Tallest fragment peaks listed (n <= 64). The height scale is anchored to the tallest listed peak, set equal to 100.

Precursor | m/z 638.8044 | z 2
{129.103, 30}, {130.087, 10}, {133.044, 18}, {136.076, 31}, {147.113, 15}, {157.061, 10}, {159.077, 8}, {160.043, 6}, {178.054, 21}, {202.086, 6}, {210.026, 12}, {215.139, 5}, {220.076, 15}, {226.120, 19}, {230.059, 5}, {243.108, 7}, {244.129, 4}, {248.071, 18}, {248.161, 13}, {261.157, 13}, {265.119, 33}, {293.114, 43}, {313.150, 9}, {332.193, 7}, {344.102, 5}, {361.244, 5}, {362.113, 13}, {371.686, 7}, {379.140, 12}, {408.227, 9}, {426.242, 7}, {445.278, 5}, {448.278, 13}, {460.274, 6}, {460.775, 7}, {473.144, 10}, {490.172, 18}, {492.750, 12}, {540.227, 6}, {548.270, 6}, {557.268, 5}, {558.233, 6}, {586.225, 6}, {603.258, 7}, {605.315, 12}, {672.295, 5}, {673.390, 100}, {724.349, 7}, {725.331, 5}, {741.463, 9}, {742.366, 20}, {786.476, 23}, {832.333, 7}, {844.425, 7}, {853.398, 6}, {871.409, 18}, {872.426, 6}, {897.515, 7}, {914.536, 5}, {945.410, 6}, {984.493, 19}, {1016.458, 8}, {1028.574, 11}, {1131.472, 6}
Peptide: YEIEHC[+57.0215]LANK (99%)
PTMs: carbamidomethylation on C6
Formula: C55H85N15O18S
Bond coverage: 9 of 9
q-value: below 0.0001
From protein: Alpha-2-macroglobulin (A2M, Q7SIH1)
Neutral mass: 1275.594 Da
Stretches of unproven order: none
Fragment annotation: {"y1": 147.113, "y2": 261.157, "y3": 332.193, "y4": 445.278, "y5": 605.315, "y6": 742.366, "y6++": 371.686, "y7": 871.409, "y8": 984.493, "y8++": 492.750, "y9++": 557.268, "b2": 293.114, "b5": 672.295, "b6": 832.333, "b7": 945.410, "b8": 1016.458, "y1-H2O": 129.103, "y1-NH3": 130.087, "y2-NH3": 244.129, "y6-NH3": 725.331, "y7-H2O": 853.398, "y9-H2O++": 548.270, "a2": 265.119, "int. IEHC[+57.0215]": 540.227, "imm. C(cam)": 133.044, "imm. Y": 136.076}

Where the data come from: The sample was sourced from Homo sapiens. Sample details: material: conditioned medium; extract: GFP-trap immunoprecipitation after DTBP cross-linking. The proteins had been digested by trypsin. MS/MS on Q Exactive HF, fragmentation by HCD.